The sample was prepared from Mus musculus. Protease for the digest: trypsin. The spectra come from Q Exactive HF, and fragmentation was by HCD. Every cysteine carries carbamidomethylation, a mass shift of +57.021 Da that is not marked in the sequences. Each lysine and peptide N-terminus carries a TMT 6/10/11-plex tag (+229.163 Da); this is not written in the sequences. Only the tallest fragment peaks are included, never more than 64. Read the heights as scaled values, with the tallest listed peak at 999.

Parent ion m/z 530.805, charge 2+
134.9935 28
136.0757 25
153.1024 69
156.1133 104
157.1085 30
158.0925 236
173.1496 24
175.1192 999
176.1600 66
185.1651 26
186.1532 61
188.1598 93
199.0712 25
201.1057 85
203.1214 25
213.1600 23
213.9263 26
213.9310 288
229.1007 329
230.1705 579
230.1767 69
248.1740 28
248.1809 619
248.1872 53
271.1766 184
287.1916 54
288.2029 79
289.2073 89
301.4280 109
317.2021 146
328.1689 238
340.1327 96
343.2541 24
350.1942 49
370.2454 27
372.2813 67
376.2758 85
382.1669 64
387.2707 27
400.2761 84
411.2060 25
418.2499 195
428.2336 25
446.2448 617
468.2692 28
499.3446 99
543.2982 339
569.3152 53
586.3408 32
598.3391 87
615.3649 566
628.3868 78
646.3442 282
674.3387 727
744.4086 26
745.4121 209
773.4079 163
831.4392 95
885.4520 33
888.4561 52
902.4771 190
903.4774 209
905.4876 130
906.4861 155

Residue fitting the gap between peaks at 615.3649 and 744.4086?
Subtraction gives 129.0437, which matches the residue mass of glutamine (Q) with deamidation (129.0426).

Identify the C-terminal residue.
Arginine [R].

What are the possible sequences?
SQ[Deamidated]PMVLR [99%]

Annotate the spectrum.
157.1085 [y1-H2O]; 158.0925 [y1-NH3]; 175.1192 [y1]; 185.1651 [int(VL-CO)]; 201.1057 [int(PM-CO)]; 213.1600 [int(VL)]; 229.1007 [int(PM)]; 230.1705 [whole tag]; 271.1766 [y2-NH3]; 288.2029 [y2]; 289.2073 [a1]; 317.2021 [b1]; 328.1689 [int(PMV)]; 370.2454 [y3-NH3]; 387.2707 [y3]; 418.2499 [a2]; 428.2336 [b2-H2O]; 446.2448 [b2]; 543.2982 [b3]; 598.3391 [y5-NH3]; 615.3649 [y5]; 646.3442 [a4]; 674.3387 [b4]; 744.4086 [y6]; 745.4121 [a5]; 773.4079 [b5]